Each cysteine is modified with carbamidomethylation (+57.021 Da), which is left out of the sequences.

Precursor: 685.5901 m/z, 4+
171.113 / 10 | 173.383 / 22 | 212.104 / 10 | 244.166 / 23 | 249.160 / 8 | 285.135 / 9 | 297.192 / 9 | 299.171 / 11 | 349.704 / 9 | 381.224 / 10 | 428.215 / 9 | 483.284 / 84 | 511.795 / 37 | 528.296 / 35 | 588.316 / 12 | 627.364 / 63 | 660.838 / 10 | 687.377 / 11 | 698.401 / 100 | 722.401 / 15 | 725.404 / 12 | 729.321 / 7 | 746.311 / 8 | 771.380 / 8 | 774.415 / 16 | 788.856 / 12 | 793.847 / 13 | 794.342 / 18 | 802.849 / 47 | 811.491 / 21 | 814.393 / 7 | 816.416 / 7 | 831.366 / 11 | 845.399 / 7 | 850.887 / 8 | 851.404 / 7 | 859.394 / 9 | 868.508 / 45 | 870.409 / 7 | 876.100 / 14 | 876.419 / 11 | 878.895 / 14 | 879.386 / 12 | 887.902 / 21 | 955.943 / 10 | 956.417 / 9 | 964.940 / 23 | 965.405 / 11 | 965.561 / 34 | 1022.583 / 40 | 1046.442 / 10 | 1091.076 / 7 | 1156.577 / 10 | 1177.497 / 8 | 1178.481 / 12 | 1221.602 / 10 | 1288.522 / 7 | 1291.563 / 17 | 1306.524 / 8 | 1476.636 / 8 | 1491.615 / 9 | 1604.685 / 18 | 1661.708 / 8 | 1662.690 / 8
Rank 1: IGQEMDWFHFPSEIGPGLAVFHPK, 99%
Calculated mass: 2738.3315 Da; Precursor error: -0.1 ppm; Share of listed intensity explained: 72%; Cleavages seen: 15 of 23; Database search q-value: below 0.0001; From protein: Threonine--tRNA ligase (thrZ, A0A0D8FXE8); Species: Ferrimicrobium acidiphilum; Observed mass: 2738.331 Da; Order not shown by the fragments: M5-F10, P11-E13, P23-K24
Fragment annotation: y2 (244.166); y3 (381.224); y4 (528.296); y5 (627.364); y6 (698.401); y6++ (349.704); y7 (811.491); y8 (868.508); y9 (965.561); y9++ (483.284); y10 (1022.583); y10++ (511.795); y20++ (1156.577); y20+++ (771.380); y21+++ (814.393); y23+++ (876.100); b2 (171.113); b3 (299.171); b4 (428.215); b10 (1291.563); b13 (1604.685); b13++ (802.849); b14++ (859.394); b15++ (887.902); b17++ (964.940); b12-H2O++ (729.321); b13-H2O++ (793.847); b13-NH3++ (794.342); b15-H2O++ (878.895); b15-NH3++ (879.386); b17-H2O++ (955.943); int(GPG) (212.104); int(FH) (285.135)

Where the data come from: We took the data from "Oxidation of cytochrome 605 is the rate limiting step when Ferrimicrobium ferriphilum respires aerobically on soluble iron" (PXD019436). Sample: Ferrimicrobium acidiphilum DSM 19497. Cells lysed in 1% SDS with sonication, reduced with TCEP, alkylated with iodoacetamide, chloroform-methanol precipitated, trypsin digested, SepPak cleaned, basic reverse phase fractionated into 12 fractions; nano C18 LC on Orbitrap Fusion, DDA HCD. Sample conditions: strain: DSM 19497; material: cells. Digestion protease: trypsin. Setup: Orbitrap Fusion, HCD.